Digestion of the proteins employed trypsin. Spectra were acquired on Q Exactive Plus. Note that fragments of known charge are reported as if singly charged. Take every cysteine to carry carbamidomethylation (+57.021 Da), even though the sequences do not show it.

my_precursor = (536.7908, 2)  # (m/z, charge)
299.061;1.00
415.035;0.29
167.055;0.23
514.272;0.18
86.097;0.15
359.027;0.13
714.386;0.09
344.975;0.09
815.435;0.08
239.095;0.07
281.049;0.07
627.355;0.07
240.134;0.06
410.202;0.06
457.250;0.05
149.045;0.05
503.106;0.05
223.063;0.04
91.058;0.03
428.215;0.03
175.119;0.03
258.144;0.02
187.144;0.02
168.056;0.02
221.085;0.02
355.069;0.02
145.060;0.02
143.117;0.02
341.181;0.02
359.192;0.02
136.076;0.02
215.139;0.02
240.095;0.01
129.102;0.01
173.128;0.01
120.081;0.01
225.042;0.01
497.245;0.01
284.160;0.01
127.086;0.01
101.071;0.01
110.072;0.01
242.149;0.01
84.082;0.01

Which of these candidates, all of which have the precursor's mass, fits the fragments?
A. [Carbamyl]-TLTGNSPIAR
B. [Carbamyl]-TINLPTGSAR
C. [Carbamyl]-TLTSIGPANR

[Carbamyl]-TLTSIGPANR (C).

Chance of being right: 90%
Fragment ions:
86.097	L/I immonium
145.060	b1
175.119	y1
240.134	b2-H2O
258.144	b2
341.181	b3-H2O
359.192	b3
428.215	b4-H2O
457.250	y4
497.245	y5-NH3
514.272	y5
627.355	y6
714.386	y7
815.435	y8